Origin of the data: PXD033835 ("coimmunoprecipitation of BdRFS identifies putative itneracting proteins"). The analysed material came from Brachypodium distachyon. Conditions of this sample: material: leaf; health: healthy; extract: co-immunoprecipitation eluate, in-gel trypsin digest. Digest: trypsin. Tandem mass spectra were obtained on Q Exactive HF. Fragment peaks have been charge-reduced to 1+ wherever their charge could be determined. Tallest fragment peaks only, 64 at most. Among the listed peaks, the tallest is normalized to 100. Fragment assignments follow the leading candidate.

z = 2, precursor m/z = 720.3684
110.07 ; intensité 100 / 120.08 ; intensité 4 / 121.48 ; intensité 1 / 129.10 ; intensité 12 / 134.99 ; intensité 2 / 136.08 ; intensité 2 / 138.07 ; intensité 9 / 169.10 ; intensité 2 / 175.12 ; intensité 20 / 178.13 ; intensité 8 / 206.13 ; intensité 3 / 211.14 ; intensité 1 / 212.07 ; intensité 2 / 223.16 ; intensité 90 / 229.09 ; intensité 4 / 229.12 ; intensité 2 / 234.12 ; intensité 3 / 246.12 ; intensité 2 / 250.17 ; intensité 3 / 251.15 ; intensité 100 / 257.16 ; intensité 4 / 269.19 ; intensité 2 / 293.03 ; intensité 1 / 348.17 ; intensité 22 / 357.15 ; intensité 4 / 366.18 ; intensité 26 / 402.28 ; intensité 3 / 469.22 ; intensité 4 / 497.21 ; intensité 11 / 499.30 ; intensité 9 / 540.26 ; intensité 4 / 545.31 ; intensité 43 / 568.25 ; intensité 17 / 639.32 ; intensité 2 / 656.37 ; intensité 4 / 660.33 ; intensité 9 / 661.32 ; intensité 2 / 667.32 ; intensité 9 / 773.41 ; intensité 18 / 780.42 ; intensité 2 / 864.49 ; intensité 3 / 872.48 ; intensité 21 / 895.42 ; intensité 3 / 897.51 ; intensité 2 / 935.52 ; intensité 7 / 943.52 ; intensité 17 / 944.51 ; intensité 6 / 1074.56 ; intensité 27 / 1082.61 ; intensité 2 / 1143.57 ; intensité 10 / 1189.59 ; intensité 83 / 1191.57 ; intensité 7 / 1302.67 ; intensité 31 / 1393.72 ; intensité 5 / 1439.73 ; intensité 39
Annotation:
175.12  y1+
545.31  y5+
660.33  y6+
773.41  y7+
872.48  y8+
943.52  y9+
1074.56  y10+
1189.59  y11+
1302.67  y12+
251.15  b2+
366.18  b3+
497.21  b4+
568.25  b5+
667.32  b6+
780.42  b7+
895.42  b8+
257.16  y2-NH3+
348.17  b3-H2O+
223.16  a2+
469.22  a4+
540.26  a5+
1439.73  p+
229.12  internal LD
110.07  H immonium
Match: HLDMAVLDGS[+27.9949]VVR
Match confidence: 0.85
Not ruled out: n/a
PTMs: formylation on S10
Elemental formula: C61H102N18O20S
Share of listed intensity explained: 85%
Bonds covered: 9 of 12
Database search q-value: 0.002
Source protein: Uncharacterized protein (LOC100827723, I1IQE0)
Location: 181-193
Taxon: Brachypodium distachyon
Stretches of unproven order: G9-V12